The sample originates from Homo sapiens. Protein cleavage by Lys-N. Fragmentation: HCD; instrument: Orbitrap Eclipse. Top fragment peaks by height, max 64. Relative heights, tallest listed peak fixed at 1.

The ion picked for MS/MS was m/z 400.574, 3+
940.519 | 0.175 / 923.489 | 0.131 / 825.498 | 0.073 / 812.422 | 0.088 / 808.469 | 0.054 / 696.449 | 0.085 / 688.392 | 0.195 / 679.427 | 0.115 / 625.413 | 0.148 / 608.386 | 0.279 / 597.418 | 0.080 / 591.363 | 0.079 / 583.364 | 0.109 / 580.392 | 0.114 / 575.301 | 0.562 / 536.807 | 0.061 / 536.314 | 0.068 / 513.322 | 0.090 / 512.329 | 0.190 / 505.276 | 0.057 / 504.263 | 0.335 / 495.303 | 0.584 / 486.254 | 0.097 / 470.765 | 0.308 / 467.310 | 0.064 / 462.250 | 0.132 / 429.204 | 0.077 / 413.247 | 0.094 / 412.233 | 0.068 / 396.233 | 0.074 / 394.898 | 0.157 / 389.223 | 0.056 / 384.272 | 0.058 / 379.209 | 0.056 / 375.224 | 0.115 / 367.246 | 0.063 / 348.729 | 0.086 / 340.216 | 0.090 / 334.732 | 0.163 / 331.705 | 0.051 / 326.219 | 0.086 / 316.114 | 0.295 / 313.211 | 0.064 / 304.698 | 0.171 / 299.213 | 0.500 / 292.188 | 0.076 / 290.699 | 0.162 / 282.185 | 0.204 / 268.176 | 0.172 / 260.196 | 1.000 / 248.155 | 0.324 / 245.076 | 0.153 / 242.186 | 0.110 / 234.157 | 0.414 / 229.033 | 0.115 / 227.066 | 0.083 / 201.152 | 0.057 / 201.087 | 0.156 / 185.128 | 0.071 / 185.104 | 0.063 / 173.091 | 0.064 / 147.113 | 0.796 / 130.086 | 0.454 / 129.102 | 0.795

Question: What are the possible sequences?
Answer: KRVQLAEDLK (confidence 99%)

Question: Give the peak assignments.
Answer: {"y1": 147.113, "y2": 260.196, "y3": 375.224, "y4": 504.263, "y5": 575.301, "y6": 688.392, "y9^2+": 536.314, "b3": 384.272, "b4": 512.329, "b5": 625.413, "b5^2+": 313.211, "b6": 696.449, "b6^2+": 348.729, "b7": 825.498, "b7^2+": 413.247, "b8": 940.519, "b8^2+": 470.765, "y1-H2O": 129.102, "y1-NH3": 130.086, "y2-H2O": 242.186, "y4-H2O": 486.254, "b2-NH3": 268.176, "b3-NH3": 367.246, "b4-NH3": 495.303, "b4-NH3^2+": 248.155, "b5-NH3": 608.386, "b5-NH3^2+": 304.698, "b6-NH3": 679.427, "b6-NH3^2+": 340.216, "b7-NH3": 808.469, "b8-NH3": 923.489, "b8-NH3^2+": 462.250, "a5": 597.418, "parent-NH3^3+": 394.898, "internal AE-CO": 173.091, "internal LA": 185.128, "internal AE": 201.087, "internal ED-H2O": 227.066, "internal ED": 245.076, "internal AED": 316.114}

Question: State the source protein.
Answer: Dynamin-like GTPase OPA1, mitochondrial (OPA1, O60313), residues 931 to 940.